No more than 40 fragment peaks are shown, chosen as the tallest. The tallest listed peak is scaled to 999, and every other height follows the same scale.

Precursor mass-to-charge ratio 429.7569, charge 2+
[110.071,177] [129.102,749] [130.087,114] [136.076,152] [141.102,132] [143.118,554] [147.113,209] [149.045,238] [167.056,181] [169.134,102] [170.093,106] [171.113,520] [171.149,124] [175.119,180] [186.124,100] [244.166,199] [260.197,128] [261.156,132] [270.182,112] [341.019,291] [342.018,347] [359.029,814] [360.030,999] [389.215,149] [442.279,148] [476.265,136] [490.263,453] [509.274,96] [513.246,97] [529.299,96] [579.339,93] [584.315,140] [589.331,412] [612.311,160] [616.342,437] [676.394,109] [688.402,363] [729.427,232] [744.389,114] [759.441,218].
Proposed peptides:
  VAVVTGANK (confident)
PTMs: none; Molecular formula: C37H67N11O12; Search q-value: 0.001; Source protein: carbonyl reductase (NADPH) (cbr1l, A0A8N7UZW2); Order not fixed by the main ion series: G6-A7
Peak assignments:
129.102 → y1-H2O
130.087 → y1-NH3
143.118 → a2
147.113 → y1
171.113 → b2
261.156 → y2
270.182 → b3
389.215 → y4
490.263 → y5
589.331 → y6
688.402 → y7
759.441 → y8
Looks chimeric with: GRDPSVPHAPVR (3+), giving y1 175.119, y4 442.279, b5 513.246, y5 579.339, b6 612.311, y6 676.394

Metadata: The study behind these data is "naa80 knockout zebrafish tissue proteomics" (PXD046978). Derived from Danio rerio. Zebrafish carrying CRISPR knockout alleles of naa80, the actin N-terminal acetyltransferase, were used to test whether Naa80 acetylates actins in vivo. Skeletal muscle, heart and gut from wild-type, heterozygous and homozygous (two allele) adult fish were analysed by shotgun proteomics to read actin N-terminal acetylation status. Experimental condition: material: gut; genotype: wild type. Protein digestion was performed with trypsin. How were the spectra acquired? On Orbitrap Exploris 480, using HCD.